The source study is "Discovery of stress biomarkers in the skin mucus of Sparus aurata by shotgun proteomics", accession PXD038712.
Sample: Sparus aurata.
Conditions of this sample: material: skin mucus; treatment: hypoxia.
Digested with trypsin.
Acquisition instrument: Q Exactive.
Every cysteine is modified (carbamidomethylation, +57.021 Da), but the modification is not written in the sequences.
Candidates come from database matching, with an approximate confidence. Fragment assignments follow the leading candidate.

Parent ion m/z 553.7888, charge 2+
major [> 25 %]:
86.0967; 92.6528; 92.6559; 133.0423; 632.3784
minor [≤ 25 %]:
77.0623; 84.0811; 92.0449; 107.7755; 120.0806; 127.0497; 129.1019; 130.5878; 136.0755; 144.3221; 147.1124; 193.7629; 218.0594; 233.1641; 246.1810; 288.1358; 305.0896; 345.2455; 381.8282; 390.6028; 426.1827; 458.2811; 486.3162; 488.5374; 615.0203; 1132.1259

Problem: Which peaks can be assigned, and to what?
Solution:
m/z 147.1124: y1
m/z 246.1810: y2
m/z 345.2455: y3
m/z 632.3784: y6
m/z 218.0594: b2
m/z 305.0896: b3
m/z 129.1019: y1-H2O
m/z 458.2811: y4-H2O
m/z 133.0423: a1
m/z 288.1358: int(VGM)
m/z 84.0811: K-NH3 immonium
m/z 86.0967: L/I immonium

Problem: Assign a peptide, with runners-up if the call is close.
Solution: CGSGIVGMVVK (prob. 99%)

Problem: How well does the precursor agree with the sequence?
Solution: Calculation gives m/z 553.7885, hence an error of +0.6 ppm.

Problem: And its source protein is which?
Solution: PDZ and LIM domain 1 (elfin) (PDLIM1, A0A671XU00), residues 256 to 266.